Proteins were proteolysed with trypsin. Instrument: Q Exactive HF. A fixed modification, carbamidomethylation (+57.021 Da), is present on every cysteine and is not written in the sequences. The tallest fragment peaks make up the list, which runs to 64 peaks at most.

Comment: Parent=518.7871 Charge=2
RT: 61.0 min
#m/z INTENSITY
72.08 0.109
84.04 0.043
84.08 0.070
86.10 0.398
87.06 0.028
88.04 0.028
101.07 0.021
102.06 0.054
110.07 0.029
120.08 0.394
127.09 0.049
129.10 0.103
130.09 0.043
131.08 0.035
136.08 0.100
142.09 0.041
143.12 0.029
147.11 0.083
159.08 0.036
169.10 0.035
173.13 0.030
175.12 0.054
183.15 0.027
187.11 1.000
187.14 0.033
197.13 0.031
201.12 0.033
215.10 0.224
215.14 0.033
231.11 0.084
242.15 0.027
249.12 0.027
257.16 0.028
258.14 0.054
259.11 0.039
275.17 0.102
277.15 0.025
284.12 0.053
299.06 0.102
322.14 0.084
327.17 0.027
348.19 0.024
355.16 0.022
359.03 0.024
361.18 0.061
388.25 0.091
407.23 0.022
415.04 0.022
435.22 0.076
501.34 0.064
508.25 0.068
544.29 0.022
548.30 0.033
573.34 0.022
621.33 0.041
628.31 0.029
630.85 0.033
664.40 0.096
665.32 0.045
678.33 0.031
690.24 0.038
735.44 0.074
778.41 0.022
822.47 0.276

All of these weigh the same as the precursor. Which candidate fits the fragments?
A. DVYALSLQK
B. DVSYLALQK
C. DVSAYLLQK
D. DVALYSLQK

Candidate C. The b and y ions that match come to 5 for A, 6 for B, 8 for C and 5 for D.

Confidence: very high, 99%
Marked peaks: 72.08 [V immonium], 84.04 [Q-NH3 immonium], 84.08 [K-NH3 immonium], 86.10 [L/I immonium], 88.04 [a1], 101.07 [Q immonium], 129.10 [y1-H2O], 130.09 [y1-NH3], 131.08 [internal SA-CO], 136.08 [Y immonium], 147.11 [y1], 159.08 [internal SA], 187.11 [a2], 215.10 [b2], 242.15 [internal LQ], 257.16 [y2-H2O], 258.14 [y2-NH3], 275.17 [y2], 277.15 [internal YL], 284.12 [b3-H2O], 322.14 [internal SAY], 348.19 [internal AYL], 355.16 [b4-H2O], 388.25 [y3], 435.22 [internal SAYL], 501.34 [y4], 664.40 [y5], 735.44 [y6], 822.47 [y7]